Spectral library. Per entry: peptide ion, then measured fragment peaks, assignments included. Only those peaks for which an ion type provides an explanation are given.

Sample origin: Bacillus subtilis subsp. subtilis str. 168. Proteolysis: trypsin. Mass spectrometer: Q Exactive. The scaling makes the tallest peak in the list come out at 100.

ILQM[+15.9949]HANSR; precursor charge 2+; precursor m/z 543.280
101.071 28 Imm-Q
110.072 10 Imm-H
112.088 6 Imm-R-NH3
158.092 6 y1-NH3
175.119 50 y1
199.181 100 a2
227.176 32 b2
242.151 18 internal LQ
245.124 6 y2-NH3
262.153 19 y2
276.102 8 internal QM[+15.9949]
292.650 9 y5 2+
355.237 17 b3
366.167 7 y6 2+
376.195 21 y3
421.192 22 y7-H2O 2+
447.232 43 y4
511.286 22 precursor-CH4SO 2+
584.292 82 y5
667.329 64 y6-CH4SO
731.325 29 y6
795.388 74 y7-CH4SO
842.362 33 y7-NH3
859.387 30 y7
908.471 31 y8-CH4SO
972.471 42 y8
Probability: 99%